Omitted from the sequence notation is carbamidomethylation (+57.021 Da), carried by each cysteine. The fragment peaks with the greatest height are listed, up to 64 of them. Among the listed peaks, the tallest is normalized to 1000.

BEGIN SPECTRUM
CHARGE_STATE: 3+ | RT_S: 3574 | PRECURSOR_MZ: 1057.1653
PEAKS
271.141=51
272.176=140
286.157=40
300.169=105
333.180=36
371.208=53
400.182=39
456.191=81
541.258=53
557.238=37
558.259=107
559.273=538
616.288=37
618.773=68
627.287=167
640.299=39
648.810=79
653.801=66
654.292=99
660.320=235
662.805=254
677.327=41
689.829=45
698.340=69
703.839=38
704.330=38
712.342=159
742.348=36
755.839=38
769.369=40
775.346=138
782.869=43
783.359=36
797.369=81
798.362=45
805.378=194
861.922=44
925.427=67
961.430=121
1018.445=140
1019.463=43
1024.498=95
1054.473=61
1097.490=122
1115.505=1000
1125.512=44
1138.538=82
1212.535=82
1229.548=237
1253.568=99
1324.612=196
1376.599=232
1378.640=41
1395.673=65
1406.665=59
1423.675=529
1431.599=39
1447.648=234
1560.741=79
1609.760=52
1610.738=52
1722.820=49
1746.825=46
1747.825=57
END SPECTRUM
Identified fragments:
mz,ion
333.180,y3
559.273,y5
775.346,y7
961.430,y8
1018.445,y9
1115.505,y10
558.259,y10++
1229.548,y11
1376.599,y12
1447.648,y13
1560.741,y14
1746.825,y15
271.141,b3
660.320,b7
797.369,b8
925.427,b9
1024.498,b10
1138.538,b11
1253.568,b12
627.287,b12++
1324.612,b13
662.805,b13++
1423.675,b14
712.342,b14++
1609.760,b15
805.378,b15++
1722.820,b16
861.922,b16++
541.258,y5-H2O
1097.490,y10-H2O
1212.535,y11-NH3
618.773,b12-NH3++
653.801,b13-H2O++
654.292,b13-NH3++
1406.665,b14-NH3
1395.673,a14
272.176,int WI-CO
286.157,int VW
300.169,int WI
371.208,int WIA
400.182,int VNDA
456.191,int PGWD
557.238,int PGWDT
1747.825,y15 isotope
Likeliest peptide: AQANAFGHQVNDAVWIAFNPGWDTPEGEK
Est. probability: 99%
Calculated monoisotopic mass: 3168.4690 Da
Bonds covered: 19 of 28
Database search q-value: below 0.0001
Measured neutral mass: 3168.474 Da
Order not shown by the fragments: A1-A3, N4-G7, D23-T24, P25-E26, G27-K29

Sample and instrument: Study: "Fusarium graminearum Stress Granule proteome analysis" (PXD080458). Organism: Fusarium graminearum. Recorded for this sample: extract: stress granule-enriched fraction. Protease used: trypsin. MS instrument: Q Exactive.